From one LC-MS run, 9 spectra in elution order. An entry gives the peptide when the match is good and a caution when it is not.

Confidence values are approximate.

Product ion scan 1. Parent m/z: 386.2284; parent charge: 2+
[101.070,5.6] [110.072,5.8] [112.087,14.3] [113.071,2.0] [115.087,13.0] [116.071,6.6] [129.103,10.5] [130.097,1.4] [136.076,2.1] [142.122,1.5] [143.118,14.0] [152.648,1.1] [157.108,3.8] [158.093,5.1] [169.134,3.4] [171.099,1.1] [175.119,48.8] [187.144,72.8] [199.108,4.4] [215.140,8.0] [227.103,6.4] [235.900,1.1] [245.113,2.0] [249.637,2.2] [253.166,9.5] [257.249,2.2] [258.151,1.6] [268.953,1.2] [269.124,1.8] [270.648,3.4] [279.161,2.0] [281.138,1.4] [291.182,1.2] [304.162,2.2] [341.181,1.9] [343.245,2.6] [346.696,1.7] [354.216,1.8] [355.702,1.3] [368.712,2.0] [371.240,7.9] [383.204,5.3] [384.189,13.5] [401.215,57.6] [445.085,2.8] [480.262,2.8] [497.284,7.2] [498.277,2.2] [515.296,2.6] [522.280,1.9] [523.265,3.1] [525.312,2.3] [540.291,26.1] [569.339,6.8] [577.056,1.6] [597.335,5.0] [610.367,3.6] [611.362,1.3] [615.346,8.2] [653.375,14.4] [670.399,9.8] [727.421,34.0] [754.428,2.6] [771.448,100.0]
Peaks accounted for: none made
Call: unknown

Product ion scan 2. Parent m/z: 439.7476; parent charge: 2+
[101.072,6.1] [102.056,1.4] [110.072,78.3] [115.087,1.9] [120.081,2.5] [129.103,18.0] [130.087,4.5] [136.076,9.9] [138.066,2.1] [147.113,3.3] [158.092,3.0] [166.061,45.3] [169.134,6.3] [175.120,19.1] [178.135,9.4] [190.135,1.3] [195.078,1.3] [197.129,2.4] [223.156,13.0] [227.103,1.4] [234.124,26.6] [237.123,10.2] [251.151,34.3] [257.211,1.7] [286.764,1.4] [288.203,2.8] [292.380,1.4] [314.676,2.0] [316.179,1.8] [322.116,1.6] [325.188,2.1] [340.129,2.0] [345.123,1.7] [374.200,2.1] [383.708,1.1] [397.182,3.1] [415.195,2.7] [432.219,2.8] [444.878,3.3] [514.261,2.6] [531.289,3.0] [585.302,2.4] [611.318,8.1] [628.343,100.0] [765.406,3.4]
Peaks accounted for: none made
Call: unknown

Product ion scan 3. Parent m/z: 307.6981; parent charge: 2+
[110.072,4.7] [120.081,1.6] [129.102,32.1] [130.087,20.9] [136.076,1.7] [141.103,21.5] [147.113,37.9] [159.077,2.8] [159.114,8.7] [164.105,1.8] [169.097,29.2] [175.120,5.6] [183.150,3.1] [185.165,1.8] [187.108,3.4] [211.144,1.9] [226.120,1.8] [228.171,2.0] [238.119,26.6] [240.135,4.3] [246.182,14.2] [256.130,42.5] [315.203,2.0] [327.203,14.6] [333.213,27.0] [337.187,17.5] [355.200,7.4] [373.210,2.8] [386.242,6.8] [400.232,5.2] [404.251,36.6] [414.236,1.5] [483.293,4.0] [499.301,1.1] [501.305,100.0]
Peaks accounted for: none made
Call: no reliable match

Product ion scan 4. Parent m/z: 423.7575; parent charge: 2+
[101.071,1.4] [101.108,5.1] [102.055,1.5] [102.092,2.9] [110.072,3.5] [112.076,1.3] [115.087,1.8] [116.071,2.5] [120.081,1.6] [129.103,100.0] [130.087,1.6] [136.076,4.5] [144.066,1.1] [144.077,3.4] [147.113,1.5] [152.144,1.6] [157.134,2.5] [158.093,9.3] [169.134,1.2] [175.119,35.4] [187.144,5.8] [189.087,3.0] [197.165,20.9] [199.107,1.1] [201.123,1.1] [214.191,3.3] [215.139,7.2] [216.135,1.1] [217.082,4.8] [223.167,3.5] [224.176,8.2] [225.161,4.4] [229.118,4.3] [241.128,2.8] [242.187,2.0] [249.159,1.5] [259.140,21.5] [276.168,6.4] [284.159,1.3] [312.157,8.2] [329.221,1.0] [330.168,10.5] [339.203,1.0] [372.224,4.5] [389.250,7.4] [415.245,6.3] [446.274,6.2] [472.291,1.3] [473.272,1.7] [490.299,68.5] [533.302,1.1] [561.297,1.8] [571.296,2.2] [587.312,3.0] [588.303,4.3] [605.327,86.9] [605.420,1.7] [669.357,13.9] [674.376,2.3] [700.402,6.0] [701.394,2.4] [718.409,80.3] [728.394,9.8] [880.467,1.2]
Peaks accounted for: a1 101.108, y1-NH3 158.093, y1 175.119, internal TL-CO 187.144, internal DT-CO 189.087, internal LD-CO 201.123, a2 214.191, internal TL 215.139, internal DT 217.082, b2-H2O 224.176, b2-NH3 225.161, internal LD 229.118, b2 242.187, y2-NH3 259.140, y2 276.168, internal LDT-H2O 312.157, a3 329.221, internal LDT 330.168, b3-H2O 339.203, y3-NH3 372.224, y3 389.250, precursor-NH3^2+ 415.245, y4-H2O 472.291, y4-NH3 473.272, y4 490.299, y5-H2O 587.312, y5-NH3 588.303, y5 605.327, y6-H2O 700.402, y6-NH3 701.394, y6 718.409
Call: KLDTLTR (secure)
Mass error: +4.0 ppm; Protein: Methyl-accepting chemotaxis protein (HMPREF9195_00703, A0AA87TFD2); Residues whose order the peaks leave open: none

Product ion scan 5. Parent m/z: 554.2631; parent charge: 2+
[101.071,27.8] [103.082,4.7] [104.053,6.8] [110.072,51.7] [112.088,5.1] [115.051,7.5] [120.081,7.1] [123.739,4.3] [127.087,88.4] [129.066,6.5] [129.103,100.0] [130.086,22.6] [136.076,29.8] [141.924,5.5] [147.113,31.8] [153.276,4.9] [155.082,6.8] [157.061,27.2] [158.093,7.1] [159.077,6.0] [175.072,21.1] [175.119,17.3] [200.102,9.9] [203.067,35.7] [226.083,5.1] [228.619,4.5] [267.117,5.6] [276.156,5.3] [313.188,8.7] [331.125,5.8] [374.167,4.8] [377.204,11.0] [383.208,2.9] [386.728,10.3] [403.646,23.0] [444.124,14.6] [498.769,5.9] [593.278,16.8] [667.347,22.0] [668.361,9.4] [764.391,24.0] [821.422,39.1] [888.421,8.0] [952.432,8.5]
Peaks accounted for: y1-H2O 129.103, y1-NH3 130.086, y1 147.113, a2 175.072, internal AGA 200.102, b2 203.067, y2 276.156, internal AGAL 313.188, b4 331.125, y3 377.204, y5 593.278
Call: SDAGALSETEK (probable)
Mass error: +2.3 ppm; Protein: Pullulanase, extracellular (HMPREF9195_02130, A0AA87NNI1); Residues whose order the peaks leave open: S1-D2, A3-G4, A5-L6, S7-E8

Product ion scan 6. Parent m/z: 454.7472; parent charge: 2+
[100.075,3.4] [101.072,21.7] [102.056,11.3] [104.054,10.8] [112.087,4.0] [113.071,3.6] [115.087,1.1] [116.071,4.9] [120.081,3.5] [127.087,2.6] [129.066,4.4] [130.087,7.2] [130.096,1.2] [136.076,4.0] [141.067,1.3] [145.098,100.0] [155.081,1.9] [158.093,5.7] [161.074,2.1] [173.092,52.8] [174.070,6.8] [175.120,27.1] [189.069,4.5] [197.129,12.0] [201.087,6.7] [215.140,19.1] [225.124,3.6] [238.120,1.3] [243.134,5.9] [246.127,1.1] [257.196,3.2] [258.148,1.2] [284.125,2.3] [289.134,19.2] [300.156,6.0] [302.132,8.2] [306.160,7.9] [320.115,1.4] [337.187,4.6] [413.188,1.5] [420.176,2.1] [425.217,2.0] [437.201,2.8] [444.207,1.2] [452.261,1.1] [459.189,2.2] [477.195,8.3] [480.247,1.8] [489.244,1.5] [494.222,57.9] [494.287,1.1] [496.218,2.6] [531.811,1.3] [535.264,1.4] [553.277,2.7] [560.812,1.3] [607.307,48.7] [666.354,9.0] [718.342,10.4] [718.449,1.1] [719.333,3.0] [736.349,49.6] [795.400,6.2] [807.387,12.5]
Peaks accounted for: Q immonium 101.072, E immonium 102.056, R-NH3 immonium 112.087, Y immonium 136.076, y1-NH3 158.093, y1 175.120, a2 215.140, b2-H2O 225.124, b2 243.134, y3 425.217, y4-H2O 535.264, y4 553.277, y5 666.354, y6 795.400
Call: IEIQYSR (favoured)
Likely interfering peptide: TAEIGMMR (2+), giving b2 173.092, y2 306.160, y3 437.201, y4 494.222, y5 607.307, y6 736.349, y7 807.387

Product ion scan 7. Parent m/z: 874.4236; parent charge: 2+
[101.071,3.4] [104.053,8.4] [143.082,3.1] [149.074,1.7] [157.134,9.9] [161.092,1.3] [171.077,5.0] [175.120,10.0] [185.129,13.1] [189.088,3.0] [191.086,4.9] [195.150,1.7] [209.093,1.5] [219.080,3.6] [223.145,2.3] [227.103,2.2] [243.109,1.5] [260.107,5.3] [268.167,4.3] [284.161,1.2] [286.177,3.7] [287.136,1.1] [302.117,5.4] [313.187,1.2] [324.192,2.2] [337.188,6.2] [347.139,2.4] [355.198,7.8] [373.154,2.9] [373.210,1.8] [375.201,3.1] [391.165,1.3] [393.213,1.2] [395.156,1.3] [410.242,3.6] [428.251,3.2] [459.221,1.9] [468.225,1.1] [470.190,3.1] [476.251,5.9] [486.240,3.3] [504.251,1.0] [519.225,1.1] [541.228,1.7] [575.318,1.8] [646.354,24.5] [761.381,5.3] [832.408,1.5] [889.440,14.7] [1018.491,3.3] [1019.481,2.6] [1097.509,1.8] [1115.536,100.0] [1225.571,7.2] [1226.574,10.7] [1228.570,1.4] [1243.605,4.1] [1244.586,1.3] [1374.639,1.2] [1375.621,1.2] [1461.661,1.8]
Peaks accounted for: none made
Call: no confident match
Several fragments fit a peptide of similar m/z: ALTSMQPEGADAVTAER (2+), giving y1 175.120, b2 185.129, b3 286.177, b4 373.210, y3 375.201, b5 504.251, y5 575.318, y6 646.354, y7 761.381, y9 889.440, y11 1115.536, y13 1374.639, y14 1461.661

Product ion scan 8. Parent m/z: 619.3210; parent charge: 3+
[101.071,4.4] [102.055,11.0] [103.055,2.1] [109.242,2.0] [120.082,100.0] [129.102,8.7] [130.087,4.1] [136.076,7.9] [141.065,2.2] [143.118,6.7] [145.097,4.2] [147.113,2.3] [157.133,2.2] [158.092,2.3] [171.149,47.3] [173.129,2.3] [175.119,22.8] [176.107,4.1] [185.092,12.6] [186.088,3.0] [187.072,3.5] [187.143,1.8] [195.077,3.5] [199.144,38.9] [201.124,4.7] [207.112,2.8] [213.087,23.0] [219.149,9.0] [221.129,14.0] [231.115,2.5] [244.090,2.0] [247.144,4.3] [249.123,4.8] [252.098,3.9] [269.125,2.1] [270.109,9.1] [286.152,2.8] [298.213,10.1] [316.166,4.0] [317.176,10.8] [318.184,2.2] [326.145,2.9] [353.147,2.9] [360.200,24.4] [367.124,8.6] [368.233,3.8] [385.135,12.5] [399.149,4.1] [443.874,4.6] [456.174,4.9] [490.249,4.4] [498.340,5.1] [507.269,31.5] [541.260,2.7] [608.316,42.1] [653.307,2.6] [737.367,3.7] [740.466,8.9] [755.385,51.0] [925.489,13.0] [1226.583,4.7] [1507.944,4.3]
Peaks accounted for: none made
Call: no reliable match
Several fragments fit a peptide of similar m/z: VVVFSPDGEGLFTFGQR (3+), giving y1 175.119, b2 199.144, b3 298.213, y3 360.200, y4 507.269, y5 608.316, y6 755.385, y8 925.489, y11 1226.583

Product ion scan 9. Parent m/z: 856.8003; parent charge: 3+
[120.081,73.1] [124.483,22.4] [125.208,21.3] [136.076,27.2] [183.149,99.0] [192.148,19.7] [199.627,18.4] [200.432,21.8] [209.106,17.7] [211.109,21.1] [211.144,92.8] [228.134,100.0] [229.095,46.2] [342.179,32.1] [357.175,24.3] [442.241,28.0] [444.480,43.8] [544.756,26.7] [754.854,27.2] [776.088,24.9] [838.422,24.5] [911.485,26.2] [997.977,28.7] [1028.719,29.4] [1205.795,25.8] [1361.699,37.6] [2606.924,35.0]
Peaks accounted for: none made
Call: unassigned

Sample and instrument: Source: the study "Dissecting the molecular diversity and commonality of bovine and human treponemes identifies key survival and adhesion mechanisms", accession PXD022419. Conditions of this sample: material: cell pellet. For digestion, trypsin was used. Instrument = Q Exactive.